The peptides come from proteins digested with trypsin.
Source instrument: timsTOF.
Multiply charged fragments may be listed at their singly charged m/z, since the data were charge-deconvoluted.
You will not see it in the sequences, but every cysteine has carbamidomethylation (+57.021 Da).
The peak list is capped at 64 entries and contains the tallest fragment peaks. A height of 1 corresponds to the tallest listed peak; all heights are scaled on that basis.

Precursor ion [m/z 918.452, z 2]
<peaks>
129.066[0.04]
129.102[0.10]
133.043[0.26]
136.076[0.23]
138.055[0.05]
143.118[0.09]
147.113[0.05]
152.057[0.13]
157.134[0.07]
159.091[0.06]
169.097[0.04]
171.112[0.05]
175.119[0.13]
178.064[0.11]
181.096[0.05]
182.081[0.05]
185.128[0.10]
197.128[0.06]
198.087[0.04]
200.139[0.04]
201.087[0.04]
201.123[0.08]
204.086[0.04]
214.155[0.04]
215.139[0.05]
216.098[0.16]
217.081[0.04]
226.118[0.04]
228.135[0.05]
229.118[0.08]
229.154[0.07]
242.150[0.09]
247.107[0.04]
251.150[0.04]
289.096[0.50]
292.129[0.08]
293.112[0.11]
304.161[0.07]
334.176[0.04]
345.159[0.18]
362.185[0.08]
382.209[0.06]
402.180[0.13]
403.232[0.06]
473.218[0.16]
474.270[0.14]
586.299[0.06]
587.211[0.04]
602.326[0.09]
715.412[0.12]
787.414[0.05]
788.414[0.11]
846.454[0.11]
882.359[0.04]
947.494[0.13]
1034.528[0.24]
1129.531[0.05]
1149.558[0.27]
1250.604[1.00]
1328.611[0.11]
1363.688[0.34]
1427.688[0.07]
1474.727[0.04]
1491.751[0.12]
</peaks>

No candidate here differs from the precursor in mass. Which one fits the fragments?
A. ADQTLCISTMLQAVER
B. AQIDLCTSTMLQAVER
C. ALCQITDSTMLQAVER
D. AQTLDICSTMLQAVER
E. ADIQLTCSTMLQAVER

Which one? C, ALCQITDSTMLQAVER.

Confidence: 99%
Peak identities: 133.043 (C(cam) immonium) | 143.118 (internal AV-CO) | 157.134 (a2+) | 171.112 (internal AV) | 175.119 (y1+) | 185.128 (b2+) | 197.128 (internal IT-H2O) | 201.123 (internal VE-CO) | 214.155 (internal QI-CO) | 215.139 (internal IT) | 217.081 (internal TD) | 229.118 (internal VE) | 242.150 (internal QI) | 289.096 (internal CQ) | 304.161 (y2+) | 345.159 (b3+) | 402.180 (internal LCQ) | 403.232 (y3+) | 473.218 (b4+) | 474.270 (y4+) | 586.299 (b5+) | 602.326 (y5+) | 715.412 (y6+) | 846.454 (y7+) | 947.494 (y8+) | 1034.528 (y9+) | 1149.558 (y10+) | 1250.604 (y11+) | 1363.688 (y12+) | 1474.727 (y13-NH3+) | 1491.751 (y13+)